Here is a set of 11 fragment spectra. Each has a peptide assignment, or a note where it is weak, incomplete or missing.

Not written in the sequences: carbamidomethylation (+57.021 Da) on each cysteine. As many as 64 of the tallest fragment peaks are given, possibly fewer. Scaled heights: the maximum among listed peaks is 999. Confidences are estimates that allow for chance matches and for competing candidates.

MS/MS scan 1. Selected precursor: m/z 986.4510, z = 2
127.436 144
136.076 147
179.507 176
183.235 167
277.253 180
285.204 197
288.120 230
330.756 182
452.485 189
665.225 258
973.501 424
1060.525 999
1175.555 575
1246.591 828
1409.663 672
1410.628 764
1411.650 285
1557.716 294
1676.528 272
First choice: SAEQFYADSPFYMFIR
How sure: 0.90
Modifications: none; Precursor mass error: +0.1 ppm; Precursor neutral mass: 1970.887 Da
Peak assignments: 1060.525 is y8 | 1246.591 is y10 | 1409.663 is y11 | 1175.555 is y9 | 973.501 is y7 | 288.120 is b3 | 136.076 is imm(Y)

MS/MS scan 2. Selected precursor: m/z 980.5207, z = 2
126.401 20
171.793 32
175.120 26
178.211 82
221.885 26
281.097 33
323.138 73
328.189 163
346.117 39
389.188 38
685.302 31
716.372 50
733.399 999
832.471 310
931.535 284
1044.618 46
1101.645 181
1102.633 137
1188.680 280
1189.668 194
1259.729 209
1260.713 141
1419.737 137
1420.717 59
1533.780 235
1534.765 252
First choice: VDLVNCASGLVVPYQLGR
How sure: 0.99
Modifications: only the fixed ones; Precursor mass error: +1.1 ppm; Precursor neutral mass: 1959.027 Da
Peak assignments: 733.399 is y6 | 832.471 is y7 | 931.535 is y8 | 1188.680 is y11 | 1533.780 is y14 | 1259.729 is y12 | 1101.645 is y10 | 328.189 is b3 | 1419.737 is y13 | 716.372 is y6-NH3 | 1044.618 is y9 | 346.117 is internal NCA | 175.120 is y1

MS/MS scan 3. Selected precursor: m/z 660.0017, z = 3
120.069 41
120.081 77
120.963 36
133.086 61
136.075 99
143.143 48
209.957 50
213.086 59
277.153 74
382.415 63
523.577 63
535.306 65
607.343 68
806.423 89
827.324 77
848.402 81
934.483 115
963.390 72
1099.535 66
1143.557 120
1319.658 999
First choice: LYLEVDDPVQAEAFVNR
How sure: 0.90
Modifications: none; Precursor mass error: -0.5 ppm; Precursor neutral mass: 1976.983 Da
Peak assignments: 934.483 is y8 | 136.075 is imm(Y) | 806.423 is y7 | 848.402 is b7 | 120.081 is imm(F) | 277.153 is b2 | 535.306 is y4

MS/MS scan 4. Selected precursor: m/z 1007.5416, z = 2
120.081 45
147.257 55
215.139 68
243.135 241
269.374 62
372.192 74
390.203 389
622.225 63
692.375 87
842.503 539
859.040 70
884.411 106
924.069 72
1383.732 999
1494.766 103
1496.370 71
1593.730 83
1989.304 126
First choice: ELFLQPEVTDPKDIELK
How sure: 0.90
Modifications: none; Precursor mass error: +0.8 ppm; Precursor neutral mass: 2013.069 Da
Peak assignments: 1383.732 is y12 | 842.503 is y7 | 390.203 is b3 | 243.135 is b2 | 1494.766 is b13-H2O | 692.375 is y12++ | 372.192 is b3-H2O | 215.139 is a2 | 120.081 is imm(F)

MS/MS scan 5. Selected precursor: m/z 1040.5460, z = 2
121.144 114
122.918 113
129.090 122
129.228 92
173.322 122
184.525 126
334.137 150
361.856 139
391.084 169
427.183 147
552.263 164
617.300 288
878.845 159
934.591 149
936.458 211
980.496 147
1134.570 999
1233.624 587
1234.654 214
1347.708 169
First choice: SLTFADVIVPTPDDVSLYK
How sure: 0.60
Precursor neutral mass: 2079.077 Da
Peak assignments: 1134.570 is y10 | 1233.624 is y11 | 617.300 is b6-H2O | 936.458 is y8 | 334.137 is internal FAD | 427.183 is internal PDDV

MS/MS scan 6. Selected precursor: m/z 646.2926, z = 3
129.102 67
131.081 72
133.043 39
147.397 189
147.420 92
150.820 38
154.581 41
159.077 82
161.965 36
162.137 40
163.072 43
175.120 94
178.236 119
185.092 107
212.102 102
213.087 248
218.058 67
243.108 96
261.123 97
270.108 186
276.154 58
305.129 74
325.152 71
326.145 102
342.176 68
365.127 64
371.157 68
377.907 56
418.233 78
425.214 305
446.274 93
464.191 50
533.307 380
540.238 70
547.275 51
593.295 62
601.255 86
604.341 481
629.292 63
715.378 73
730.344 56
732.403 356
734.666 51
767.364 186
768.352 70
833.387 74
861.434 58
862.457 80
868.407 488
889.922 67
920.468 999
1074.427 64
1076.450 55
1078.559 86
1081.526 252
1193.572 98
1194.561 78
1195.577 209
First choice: CGFVHMQSEEQASSAIR
How sure: 0.99
Modifications: only the fixed ones; Precursor mass error: -0.4 ppm; Precursor neutral mass: 1935.856 Da
Peak assignments: 604.341 is y6 | 533.307 is y5 | 732.403 is y7 | 175.120 is y1 | 446.274 is y4 | 601.255 is b5 | 715.378 is y7-NH3 | 218.058 is b2 | 365.127 is b3 | 861.434 is y8 | 1076.450 is b9 | 464.191 is b4 | 133.043 is a1

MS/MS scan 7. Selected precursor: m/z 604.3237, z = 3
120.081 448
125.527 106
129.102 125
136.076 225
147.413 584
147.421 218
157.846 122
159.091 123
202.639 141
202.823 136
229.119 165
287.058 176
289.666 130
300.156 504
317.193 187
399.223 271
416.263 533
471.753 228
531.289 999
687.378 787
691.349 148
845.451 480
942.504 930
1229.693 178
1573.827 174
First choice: ADLVLLDEPSAGVDVAAR
How sure: 0.90
Modifications: none; Precursor mass error: +1.1 ppm; Precursor neutral mass: 1809.949 Da
Peak assignments: 531.289 is y5 | 942.504 is y10 | 687.378 is y7 | 416.263 is y4 | 300.156 is b3 | 845.451 is y9 | 399.223 is b4 | 471.753 is y10++ | 317.193 is y3 | 229.119 is internal DL

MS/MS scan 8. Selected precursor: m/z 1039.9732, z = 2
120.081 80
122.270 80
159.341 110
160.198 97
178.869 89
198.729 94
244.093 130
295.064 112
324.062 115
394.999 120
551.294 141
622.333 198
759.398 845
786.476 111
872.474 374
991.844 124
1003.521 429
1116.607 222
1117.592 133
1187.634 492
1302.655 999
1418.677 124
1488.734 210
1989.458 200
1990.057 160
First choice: SMQDEWDALMLHAFTQR
How sure: 0.99
Modifications: none; Precursor mass error: -1.5 ppm; Precursor neutral mass: 2077.932 Da
Peak assignments: 1302.655 is y11 | 759.398 is y6 | 1187.634 is y10 | 1003.521 is y8 | 872.474 is y7 | 1116.607 is y9 | 1488.734 is y12 | 622.333 is y5 | 551.294 is y4 | 244.093 is internal QD | 120.081 is imm(F)

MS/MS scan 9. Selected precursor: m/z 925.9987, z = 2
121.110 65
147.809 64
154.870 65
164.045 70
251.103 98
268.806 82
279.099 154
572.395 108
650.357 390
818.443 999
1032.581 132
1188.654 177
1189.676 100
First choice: DYLASLGVTIPAPTFGTK
How sure: 0.90
Modifications: none; Precursor mass error: +0.2 ppm; Precursor neutral mass: 1849.983 Da
Peak assignments: 818.443 is y8 | 650.357 is y6 | 1188.654 is y12 | 279.099 is b2 | 1032.581 is y10 | 251.103 is a2

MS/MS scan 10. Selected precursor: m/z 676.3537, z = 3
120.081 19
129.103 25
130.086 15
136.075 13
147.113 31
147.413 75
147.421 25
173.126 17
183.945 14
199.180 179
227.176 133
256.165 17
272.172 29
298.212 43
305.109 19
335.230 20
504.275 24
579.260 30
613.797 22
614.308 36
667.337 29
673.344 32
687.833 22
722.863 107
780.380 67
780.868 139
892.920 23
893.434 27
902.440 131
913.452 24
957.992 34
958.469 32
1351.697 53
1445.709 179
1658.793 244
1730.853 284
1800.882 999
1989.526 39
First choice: LLAAVDAFYASPNHERPR
How sure: 0.90
Modifications: none; Precursor mass error: +0.4 ppm; Precursor neutral mass: 2026.039 Da
Peak assignments: 1800.882 is y16 | 1658.793 is y14 | 199.180 is a2 | 227.176 is b2 | 722.863 is y12++ | 780.380 is y13++ | 298.212 is b3 | 272.172 is y2 | 613.797 is y10++ | 120.081 is imm(F) | 256.165 is internal LAA | 136.075 is imm(Y)

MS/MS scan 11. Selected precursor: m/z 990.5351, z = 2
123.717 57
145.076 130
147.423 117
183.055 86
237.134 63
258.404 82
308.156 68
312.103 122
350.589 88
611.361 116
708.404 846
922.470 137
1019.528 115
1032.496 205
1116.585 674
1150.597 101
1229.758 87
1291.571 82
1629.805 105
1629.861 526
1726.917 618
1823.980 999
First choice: GVPPPPALTPDMVPPPAAQK
How sure: 0.90
Modifications: none; Precursor mass error: +0.3 ppm; Precursor neutral mass: 1979.056 Da
Peak assignments: 1823.980 is y18 | 708.404 is y7 | 1726.917 is y17 | 1629.861 is y16 | 611.361 is y6 | 1150.597 is y11

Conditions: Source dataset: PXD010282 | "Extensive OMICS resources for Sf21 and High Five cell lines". Species in the dataset: Spodoptera frugiperda and Trichoplusia ni. Protease for the digest: trypsin. Charge deconvolution was applied to those fragments whose charge was readable.